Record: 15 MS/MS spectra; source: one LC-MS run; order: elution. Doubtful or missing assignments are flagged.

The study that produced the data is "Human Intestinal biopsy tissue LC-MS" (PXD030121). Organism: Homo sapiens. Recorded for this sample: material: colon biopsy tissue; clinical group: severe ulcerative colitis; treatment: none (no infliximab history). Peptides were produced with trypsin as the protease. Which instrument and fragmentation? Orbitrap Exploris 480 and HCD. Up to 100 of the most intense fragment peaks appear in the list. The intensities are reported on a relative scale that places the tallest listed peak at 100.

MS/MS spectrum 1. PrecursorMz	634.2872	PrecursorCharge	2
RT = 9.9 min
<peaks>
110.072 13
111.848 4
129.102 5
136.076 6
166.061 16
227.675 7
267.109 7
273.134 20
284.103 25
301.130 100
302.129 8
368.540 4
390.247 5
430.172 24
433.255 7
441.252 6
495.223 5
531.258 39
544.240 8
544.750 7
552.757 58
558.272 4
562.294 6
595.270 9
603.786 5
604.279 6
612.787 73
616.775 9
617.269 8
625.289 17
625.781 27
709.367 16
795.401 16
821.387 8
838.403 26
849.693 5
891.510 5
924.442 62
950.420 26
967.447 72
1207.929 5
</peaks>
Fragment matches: y3 433.255, y4 562.294, y5 709.367, y6 838.403, y7 967.447, y8++ 552.757, b2 301.130, b3 430.172, y7-NH3 950.420, y8-NH3++ 544.240, a2 273.134, parent-H2O++ 625.289, parent-NH3++ 625.781, int(HE) 267.109, imm(H) 110.072, imm(Y) 136.076
Top hit: YHEEFEK[Carbamyl]SR
Confidence: 85%
Other candidates: anything else (15%)
Backbone bonds with an ion: 6 of 8
Residues the ladder does not order: K7-R9

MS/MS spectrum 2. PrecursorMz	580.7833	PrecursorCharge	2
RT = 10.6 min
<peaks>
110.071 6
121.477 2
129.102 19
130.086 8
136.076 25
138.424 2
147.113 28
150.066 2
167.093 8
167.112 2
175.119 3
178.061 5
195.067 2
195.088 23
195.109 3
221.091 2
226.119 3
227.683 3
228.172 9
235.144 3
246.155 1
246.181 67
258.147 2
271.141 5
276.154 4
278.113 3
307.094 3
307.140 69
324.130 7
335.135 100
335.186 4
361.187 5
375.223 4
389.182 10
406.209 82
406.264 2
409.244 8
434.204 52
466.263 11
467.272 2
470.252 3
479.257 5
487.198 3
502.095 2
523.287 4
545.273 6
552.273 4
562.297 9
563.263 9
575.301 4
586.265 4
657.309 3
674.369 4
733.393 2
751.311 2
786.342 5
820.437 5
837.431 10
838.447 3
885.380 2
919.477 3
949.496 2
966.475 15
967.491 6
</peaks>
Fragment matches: y1 147.113, y2 276.154, y3 375.223, y5 575.301, y6 674.369, y7 837.431, y8 966.475, y9++ 552.273, b2 195.088, b3 324.130, b4 487.198, b5 586.265, b6 657.309, b7 786.342, y1-H2O 129.102, y1-NH3 130.086, y2-H2O 258.147, b8-H2O++ 434.204, a2 167.093, imm(H) 110.071, imm(Y) 136.076
Top hit: GHEYVAEVEK
Confidence: 99%
Backbone bonds with an ion: 9 of 9
Residues the ladder does not order: none

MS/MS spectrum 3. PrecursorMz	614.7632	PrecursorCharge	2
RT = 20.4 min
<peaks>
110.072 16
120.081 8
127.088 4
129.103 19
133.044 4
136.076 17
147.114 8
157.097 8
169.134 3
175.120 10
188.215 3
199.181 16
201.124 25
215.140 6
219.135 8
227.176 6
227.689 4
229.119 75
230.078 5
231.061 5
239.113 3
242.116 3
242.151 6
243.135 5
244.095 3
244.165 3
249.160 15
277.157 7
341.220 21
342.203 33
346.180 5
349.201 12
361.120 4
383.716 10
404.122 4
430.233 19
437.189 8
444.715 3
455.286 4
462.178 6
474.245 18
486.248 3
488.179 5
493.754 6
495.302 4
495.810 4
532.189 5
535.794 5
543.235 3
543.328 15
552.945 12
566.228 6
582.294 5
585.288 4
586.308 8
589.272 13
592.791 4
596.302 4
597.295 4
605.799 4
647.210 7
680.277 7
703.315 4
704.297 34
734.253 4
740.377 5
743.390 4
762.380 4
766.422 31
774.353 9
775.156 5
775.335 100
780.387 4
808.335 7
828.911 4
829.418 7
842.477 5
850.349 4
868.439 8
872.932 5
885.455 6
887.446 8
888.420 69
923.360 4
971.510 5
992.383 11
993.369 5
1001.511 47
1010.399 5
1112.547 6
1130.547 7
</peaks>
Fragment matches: y2 219.135, b2 277.157, b3 437.189, b4 566.228, b5 680.277, b6 808.335, b7 923.360, b8 1010.399, y2-H2O 201.124, b8-H2O 992.383, b8-NH3 993.369, a2 249.160, imm(C(cam)) 133.044, imm(Y) 136.076
Top hit: YIC[Carbamidomethyl]ENQDSIS
Confidence: 90%
Backbone bonds with an ion: 7 of 9
Residues the ladder does not order: Y1-I2, I9-S10

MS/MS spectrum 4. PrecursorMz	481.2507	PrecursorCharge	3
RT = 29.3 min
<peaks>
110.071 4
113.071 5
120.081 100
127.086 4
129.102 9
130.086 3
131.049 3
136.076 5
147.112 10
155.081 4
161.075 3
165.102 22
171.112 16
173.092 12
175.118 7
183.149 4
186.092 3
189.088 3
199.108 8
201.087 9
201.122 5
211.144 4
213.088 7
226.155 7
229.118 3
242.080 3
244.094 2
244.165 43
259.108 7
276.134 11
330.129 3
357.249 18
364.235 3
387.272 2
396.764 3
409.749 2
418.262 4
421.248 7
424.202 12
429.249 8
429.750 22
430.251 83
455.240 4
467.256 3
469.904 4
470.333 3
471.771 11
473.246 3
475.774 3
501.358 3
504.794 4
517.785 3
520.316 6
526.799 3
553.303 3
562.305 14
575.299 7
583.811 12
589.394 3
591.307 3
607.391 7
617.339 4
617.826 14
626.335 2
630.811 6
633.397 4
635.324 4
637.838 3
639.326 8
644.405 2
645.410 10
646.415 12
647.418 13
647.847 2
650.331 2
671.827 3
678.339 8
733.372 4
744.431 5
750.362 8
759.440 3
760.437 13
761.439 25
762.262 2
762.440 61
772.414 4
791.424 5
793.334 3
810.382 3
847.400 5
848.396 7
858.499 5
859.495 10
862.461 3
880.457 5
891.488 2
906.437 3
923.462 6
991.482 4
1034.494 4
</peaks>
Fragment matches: y1 147.112, y2 244.165, y3 357.249, y4 470.333, y5 607.391, y7++ 418.262, y8++ 475.774, y10++ 583.811, y11++ 647.847, b2 276.134, y1-H2O 129.102, y1-NH3 130.086, y2-H2O 226.155, y7-NH3++ 409.749, y8-NH3++ 467.256, y9-NH3++ 517.785, y10-NH3++ 575.299, b2-NH3 259.108, int(HLL) 364.235, imm(H) 110.071, imm(F) 120.081
Top hit: FQDTDGK[Carbamyl]HLLPK
Confidence: 90%
Backbone bonds with an ion: 9 of 11
Residues the ladder does not order: D3-T4, G6-K7

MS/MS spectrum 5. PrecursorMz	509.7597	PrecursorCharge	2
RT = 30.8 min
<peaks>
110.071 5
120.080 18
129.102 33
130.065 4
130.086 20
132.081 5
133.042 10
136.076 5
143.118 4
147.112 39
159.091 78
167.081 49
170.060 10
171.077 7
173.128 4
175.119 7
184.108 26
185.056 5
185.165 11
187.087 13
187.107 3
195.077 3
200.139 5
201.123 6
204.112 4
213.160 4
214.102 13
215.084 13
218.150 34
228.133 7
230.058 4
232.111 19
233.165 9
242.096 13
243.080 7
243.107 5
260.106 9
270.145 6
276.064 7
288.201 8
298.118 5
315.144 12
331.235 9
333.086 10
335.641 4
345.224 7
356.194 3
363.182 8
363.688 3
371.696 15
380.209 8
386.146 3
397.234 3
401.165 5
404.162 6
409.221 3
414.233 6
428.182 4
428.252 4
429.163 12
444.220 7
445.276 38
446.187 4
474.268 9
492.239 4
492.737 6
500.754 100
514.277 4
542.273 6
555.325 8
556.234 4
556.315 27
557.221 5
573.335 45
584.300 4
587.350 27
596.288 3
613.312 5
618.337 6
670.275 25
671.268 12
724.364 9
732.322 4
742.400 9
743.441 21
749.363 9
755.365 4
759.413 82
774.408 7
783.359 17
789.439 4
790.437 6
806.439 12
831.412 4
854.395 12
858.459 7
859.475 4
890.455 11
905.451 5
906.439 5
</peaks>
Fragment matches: y1 147.112, y2 218.150, y3 331.235, y4 445.276, y5 573.335, y6 759.413, y6++ 380.209, y7 890.455, b2 260.106, b3 446.187, y1-H2O 129.102, y1-NH3 130.086, y2-H2O 200.139, y2-NH3 201.123, y4-NH3 428.252, y6-NH3++ 371.696, b2-H2O 242.096, b2-NH3 243.080, b3-NH3 429.163, b4-H2O 556.234, b4-NH3 557.221, b5-H2O 670.275, b6-H2O 783.359, b7-H2O 854.395, a2 232.111, parent-H2O++ 500.754, int(NL) 228.133, int(QN) 243.107, int(WQ) 315.144, int(QNL) 356.194, int(WQNL) 542.273, imm(W) 159.091
Top hit: QMWQNLAK
Confidence: 99%
Backbone bonds with an ion: 7 of 7
Residues the ladder does not order: none

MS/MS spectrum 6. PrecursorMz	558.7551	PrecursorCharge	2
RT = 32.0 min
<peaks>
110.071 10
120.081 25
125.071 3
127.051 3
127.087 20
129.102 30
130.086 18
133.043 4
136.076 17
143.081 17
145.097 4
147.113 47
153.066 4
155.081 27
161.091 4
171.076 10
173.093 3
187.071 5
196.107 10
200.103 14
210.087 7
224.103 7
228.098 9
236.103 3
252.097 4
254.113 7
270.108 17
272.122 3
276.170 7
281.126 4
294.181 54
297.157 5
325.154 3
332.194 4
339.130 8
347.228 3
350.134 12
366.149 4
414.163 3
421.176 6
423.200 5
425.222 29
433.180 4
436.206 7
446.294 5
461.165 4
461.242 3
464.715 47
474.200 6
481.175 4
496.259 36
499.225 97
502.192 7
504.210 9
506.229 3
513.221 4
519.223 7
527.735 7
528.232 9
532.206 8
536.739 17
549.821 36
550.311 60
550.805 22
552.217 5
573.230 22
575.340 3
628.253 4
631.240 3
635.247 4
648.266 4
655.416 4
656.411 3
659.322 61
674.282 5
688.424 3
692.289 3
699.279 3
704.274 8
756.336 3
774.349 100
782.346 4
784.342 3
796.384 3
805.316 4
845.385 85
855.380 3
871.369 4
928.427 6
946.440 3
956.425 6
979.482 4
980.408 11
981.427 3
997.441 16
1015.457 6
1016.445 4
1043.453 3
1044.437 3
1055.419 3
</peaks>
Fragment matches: y1 147.113, y2 294.181, y3 425.222, y4 496.259, y5 659.322, y6 774.349, y7 845.385, y7++ 423.200, y8 946.440, y9 1015.457, b2 171.076, b3 272.122, b7 692.289, y1-H2O 129.102, y1-NH3 130.086, y2-H2O 276.170, y6-H2O 756.336, y8-H2O 928.427, y8-H2O++ 464.715, y9-H2O 997.441, y9-H2O++ 499.225, b2-H2O 153.066, b3-H2O 254.113, b4-H2O 325.154, b7-H2O 674.282, b8-H2O 805.316, a2 143.081, int(TA-CO) 145.097, int(TA-H2O) 155.081, int(TA) 173.093, int(AD) 187.071, int(ADY) 350.134, int(YAM) 366.149, int(DYAM) 481.175, imm(F) 120.081, imm(Y) 136.076
Top hit: TS[Dehydrated]TADYAMFK
Confidence: 55%
Other candidates: T[Dehydrated]STADYAMFK (20%); TST[Dehydrated]ADYAMFK (15%)
The site of the modification is ambiguous.

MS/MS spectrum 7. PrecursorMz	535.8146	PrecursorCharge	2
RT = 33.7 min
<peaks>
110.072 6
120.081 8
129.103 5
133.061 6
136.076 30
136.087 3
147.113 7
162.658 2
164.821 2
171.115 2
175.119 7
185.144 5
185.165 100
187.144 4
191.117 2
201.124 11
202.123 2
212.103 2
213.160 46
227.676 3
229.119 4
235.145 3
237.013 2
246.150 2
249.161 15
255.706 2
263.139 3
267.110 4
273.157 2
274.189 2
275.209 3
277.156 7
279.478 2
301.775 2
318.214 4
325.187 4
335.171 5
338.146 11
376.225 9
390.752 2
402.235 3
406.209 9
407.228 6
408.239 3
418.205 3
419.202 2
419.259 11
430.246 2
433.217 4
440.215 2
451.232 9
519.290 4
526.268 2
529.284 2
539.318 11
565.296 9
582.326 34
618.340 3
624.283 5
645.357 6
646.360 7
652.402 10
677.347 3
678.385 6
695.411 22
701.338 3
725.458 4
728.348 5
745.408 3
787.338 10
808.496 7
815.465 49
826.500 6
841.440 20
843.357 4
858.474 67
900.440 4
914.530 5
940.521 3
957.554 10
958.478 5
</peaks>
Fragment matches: y1 147.113, y2 318.214, y3 419.259, y4 582.326, y5 695.411, y6 858.474, b2 213.160, b3 376.225, y1-H2O 129.103, y3-NH3 402.235, y4-NH3 565.296, y5-NH3 678.385, y6-NH3 841.440, y7-NH3 940.521, a2 185.165, int(VY-CO) 235.145, int(YL-CO) 249.161, int(VY) 263.139, int(TK[Carbamyl]) 273.157, int(YL) 277.156, imm(Y) 136.076
Top hit: IVYLYTK[Carbamyl]K
Confidence: 90%
Backbone bonds with an ion: 6 of 7
Residues the ladder does not order: I1-V2

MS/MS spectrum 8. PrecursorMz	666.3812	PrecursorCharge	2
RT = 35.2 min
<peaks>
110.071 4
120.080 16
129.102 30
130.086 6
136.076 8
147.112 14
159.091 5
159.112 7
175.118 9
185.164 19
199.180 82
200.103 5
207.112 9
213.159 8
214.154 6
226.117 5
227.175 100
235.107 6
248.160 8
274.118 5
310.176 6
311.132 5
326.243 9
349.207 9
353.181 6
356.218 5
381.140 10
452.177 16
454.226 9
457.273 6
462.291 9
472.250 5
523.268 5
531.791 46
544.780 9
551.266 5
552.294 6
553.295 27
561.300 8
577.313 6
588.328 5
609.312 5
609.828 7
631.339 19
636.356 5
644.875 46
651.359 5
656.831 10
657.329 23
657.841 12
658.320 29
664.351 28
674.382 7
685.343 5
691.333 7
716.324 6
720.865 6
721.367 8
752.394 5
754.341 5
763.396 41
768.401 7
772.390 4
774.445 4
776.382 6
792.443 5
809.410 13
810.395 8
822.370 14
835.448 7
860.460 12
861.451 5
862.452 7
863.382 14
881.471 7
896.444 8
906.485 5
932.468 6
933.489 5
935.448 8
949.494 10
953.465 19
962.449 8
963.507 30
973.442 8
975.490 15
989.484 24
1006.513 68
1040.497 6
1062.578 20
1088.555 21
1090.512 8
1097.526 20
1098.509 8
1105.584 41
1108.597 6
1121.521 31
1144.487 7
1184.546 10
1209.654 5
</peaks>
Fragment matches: y1 147.112, y2 248.160, y3 349.207, y4 462.291, y5 577.313, y6 664.351, y7 835.448, y8 949.494, y9 1006.513, y10 1105.584, y10++ 553.295, b2 227.175, b3 326.243, y1-H2O 129.102, y1-NH3 130.086, y8-NH3 932.468, y9-NH3 989.484, y10-NH3 1088.555, y10-NH3++ 544.780, a2 199.180
Top hit: LLVGNK[Carbamyl]SDLTTK
Confidence: 90%
Backbone bonds with an ion: 10 of 11
Residues the ladder does not order: none

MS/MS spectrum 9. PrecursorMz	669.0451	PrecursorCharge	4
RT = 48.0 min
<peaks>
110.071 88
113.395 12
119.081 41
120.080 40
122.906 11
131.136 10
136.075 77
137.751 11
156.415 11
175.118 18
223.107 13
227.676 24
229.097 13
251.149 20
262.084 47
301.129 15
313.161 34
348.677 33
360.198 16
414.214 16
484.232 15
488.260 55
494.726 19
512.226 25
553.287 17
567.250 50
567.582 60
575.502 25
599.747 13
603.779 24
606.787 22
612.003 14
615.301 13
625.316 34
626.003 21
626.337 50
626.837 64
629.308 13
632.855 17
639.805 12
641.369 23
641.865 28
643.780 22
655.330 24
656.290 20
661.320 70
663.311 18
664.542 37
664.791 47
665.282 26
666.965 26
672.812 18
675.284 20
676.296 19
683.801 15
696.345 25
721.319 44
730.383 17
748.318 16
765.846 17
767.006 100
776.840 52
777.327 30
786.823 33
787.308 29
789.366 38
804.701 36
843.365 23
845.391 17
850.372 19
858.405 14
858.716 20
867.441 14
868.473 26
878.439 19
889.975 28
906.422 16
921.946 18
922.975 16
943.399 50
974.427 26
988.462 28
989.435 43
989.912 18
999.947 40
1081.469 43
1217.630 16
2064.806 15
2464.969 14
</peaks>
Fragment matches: y1 175.118, y3 360.198, y4 488.260, y5 625.316, y5++ 313.161, y6 696.345, y6++ 348.677, y8 988.462, y8++ 494.726, y10++ 615.301, y11++ 672.812, y12++ 748.318, y13++ 776.840, y14++ 850.372, y14+++ 567.250, y16++ 943.399, y17++ 999.947, y17+++ 666.965, y18++ 1081.469, y18+++ 721.319, y19+++ 767.006, y20+++ 804.701, y20++++ 603.779, y21++++ 643.780, b2 262.084, b4 512.226, b5 675.284, b7 845.391, b8 974.427, b11++ 665.282, b13++ 786.823, b14++ 843.365, b16++ 989.435, y10-NH3++ 606.787, a4 484.232, parent-H2O++++ 664.542, parent-NH3++++ 664.791, int(LH) 251.149, int(HY) 301.129, int(LHY) 414.214, imm(H) 110.071, imm(F) 120.080, imm(Y) 136.075, y14+++ isotope 567.582
Top hit: TC[Carbamidomethyl]LHYLGEFGEDQIYEAHQQGR with a sodium ion in place of a proton (+21.982 Da) (unlocalised)
Confidence: 90%

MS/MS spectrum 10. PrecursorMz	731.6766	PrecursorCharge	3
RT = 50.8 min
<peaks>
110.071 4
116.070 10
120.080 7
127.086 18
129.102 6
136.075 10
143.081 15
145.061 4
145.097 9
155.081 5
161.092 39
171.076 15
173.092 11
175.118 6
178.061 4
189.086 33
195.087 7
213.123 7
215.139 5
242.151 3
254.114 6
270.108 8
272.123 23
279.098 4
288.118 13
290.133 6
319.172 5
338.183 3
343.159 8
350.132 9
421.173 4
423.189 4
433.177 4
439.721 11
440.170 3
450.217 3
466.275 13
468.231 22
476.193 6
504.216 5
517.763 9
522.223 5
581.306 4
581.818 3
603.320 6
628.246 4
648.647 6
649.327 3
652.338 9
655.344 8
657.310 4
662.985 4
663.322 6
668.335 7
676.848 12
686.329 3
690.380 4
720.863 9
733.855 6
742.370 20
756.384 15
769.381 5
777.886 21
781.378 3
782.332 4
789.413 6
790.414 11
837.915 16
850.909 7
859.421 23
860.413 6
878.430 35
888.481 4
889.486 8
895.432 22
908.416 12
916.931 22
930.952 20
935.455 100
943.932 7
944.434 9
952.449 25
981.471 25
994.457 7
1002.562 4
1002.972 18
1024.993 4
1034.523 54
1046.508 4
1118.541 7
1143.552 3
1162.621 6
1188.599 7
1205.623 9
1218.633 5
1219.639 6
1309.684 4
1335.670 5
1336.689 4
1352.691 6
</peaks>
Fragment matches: y1 175.118, y2 338.183, y3 466.275, y4 581.306, y5 652.338, y6 781.378, y7 878.430, y7++ 439.721, y8 935.455, y8++ 468.231, y9 1034.523, y9++ 517.763, y10 1205.623, y10++ 603.320, y11 1352.691, y11++ 676.848, y12++ 742.370, y13++ 777.886, y14++ 859.421, y15++ 916.931, y16++ 952.449, y17++ 1002.972, b2 189.086, b3 290.133, b5 476.193, y10-NH3 1188.599, y11-NH3 1335.670, y11-NH3++ 668.335, y12-NH3++ 733.855, y13-NH3++ 769.381, y14-NH3++ 850.909, y15-NH3++ 908.416, y16-NH3++ 943.932, y17-NH3++ 994.457, b2-H2O 171.076, b3-H2O 272.123, b4-H2O 343.159, a2 161.092, int(GP-CO) 127.086, int(TA-CO) 145.097, int(GP) 155.081, int(TA) 173.092, int(TAD-H2O) 270.108, int(DY) 279.098, int(TAD) 288.118, int(ADY) 350.132, int(MFK[Carbamyl]) 450.217, imm(F) 120.080, imm(Y) 136.075, y16-NH3++ isotope 944.434
Top hit: TSTADYAMFK[Carbamyl]VGPEADKYR
Confidence: 90%
Backbone bonds with an ion: 17 of 18
Residues the ladder does not order: T1-S2

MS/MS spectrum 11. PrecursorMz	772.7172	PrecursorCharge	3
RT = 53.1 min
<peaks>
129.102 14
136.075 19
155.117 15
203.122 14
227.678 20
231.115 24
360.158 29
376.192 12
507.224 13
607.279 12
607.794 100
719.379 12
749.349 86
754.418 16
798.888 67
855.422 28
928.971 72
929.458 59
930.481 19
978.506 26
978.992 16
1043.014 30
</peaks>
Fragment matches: y9++ 607.794, y12++ 749.349, y13++ 798.888, y14++ 855.422, y15++ 928.971, y16++ 978.506, y17++ 1043.014, b2 231.115, b3 360.158, b6 719.379, a2 203.122, int(MEVF) 507.224, imm(Y) 136.075
Top hit: VMEVFLVPADPHC[Carbamidomethyl]RPTQYR as its M+1 isotope
Confidence: 90%
Backbone bonds with an ion: 7 of 18
Residues the ladder does not order: V1-M2, P8-D10, P11-R19

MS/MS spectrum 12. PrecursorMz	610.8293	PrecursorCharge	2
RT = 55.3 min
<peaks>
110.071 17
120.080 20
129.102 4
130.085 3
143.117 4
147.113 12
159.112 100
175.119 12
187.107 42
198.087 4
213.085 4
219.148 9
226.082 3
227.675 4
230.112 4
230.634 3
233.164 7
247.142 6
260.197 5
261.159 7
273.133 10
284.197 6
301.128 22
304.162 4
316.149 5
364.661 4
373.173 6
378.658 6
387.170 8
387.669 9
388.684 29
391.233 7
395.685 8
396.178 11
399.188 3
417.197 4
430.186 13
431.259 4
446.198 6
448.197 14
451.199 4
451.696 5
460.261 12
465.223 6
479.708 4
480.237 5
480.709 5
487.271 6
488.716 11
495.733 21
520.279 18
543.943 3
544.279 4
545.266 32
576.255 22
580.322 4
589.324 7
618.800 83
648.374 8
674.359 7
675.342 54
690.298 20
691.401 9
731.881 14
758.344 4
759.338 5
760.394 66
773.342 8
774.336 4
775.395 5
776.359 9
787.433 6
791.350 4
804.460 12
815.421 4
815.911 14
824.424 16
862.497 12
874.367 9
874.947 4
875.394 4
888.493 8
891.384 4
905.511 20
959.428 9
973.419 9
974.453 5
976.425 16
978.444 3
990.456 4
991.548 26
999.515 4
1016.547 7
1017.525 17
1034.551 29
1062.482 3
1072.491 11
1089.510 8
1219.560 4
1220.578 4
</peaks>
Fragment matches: y1 147.113, y2 260.197, y3 391.233, y4 520.279, y6 804.460, y7 905.511, y8 1034.551, b2 187.107, b3 316.149, b4 417.197, y1-H2O 129.102, y1-NH3 130.085, y5-NH3 674.359, y6-NH3 787.433, y7-NH3 888.493, y8-H2O 1016.547, y8-NH3 1017.525, b4-H2O 399.188, a2 159.112
Top hit: SVETLK[Carbamyl]EMIK
Confidence: 90%
Backbone bonds with an ion: 7 of 9
Residues the ladder does not order: S1-V2, L5-K6

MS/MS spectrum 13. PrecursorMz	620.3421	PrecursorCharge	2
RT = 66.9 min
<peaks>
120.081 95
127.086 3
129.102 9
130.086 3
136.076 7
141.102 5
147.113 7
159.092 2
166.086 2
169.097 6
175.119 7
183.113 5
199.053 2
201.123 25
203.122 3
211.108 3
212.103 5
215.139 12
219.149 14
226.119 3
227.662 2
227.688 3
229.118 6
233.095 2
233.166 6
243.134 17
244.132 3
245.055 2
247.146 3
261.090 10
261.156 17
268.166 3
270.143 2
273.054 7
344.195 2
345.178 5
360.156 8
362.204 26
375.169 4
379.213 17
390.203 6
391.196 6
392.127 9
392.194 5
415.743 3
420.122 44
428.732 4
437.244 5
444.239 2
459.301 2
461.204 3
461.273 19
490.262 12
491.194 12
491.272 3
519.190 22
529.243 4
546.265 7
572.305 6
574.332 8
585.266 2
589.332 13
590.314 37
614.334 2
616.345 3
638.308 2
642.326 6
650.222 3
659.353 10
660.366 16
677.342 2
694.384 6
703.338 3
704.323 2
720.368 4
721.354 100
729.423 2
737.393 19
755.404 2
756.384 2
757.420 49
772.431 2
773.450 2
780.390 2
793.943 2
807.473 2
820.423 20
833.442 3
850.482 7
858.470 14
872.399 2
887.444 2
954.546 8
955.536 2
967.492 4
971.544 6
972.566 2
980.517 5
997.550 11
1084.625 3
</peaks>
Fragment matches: y1 175.119, y3 459.301, y4 574.332, y5 737.393, y6 850.482, y7 997.550, b2 243.134, b3 390.203, y5-NH3 720.368, y6-NH3 833.442, y7-NH3 980.517, a2 215.139, a3 362.204, imm(F) 120.081, imm(Y) 136.076
Top hit: LEFLYDK[Carbamyl]LR
Confidence: 75%
Other candidates: anything else (25%)

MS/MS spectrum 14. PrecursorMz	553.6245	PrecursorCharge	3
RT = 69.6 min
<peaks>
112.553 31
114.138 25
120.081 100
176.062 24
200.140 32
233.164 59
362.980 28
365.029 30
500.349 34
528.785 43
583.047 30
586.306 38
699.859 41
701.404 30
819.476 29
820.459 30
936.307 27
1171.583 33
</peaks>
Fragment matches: none made
Top hit: no confident match

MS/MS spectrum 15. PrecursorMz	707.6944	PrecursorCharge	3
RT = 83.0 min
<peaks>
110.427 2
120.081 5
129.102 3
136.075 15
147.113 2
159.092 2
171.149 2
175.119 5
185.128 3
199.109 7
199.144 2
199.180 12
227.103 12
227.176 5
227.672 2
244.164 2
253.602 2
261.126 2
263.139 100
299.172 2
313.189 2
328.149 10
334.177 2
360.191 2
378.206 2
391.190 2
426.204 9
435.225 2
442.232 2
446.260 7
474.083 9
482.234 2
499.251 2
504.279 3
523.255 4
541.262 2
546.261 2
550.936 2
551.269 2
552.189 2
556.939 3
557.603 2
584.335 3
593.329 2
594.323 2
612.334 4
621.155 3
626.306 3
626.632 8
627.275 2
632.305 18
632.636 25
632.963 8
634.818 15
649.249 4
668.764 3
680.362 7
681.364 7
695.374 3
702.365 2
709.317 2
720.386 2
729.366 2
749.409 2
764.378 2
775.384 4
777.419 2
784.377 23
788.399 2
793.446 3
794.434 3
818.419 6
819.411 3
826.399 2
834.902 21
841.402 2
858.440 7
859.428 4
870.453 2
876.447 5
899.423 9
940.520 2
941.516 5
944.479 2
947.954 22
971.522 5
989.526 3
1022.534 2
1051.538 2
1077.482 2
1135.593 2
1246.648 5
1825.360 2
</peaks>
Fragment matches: y1 175.119, y3 391.190, y4 504.279, y6 818.419, y10 1246.648, y13++ 784.377, y14++ 834.902, y15++ 899.423, y16++ 947.954, y16+++ 632.305, b2 227.176, y13-H2O++ 775.384, y14-NH3++ 826.399, b7-H2O 720.386, a2 199.180, int(PET) 328.149, imm(F) 120.081, imm(W) 159.092, y16+++ isotope 632.636
Top hit: LLPETPSDPFAIWQITDR with a sodium ion in place of a proton (+21.982 Da) (unlocalised)
Confidence: 90%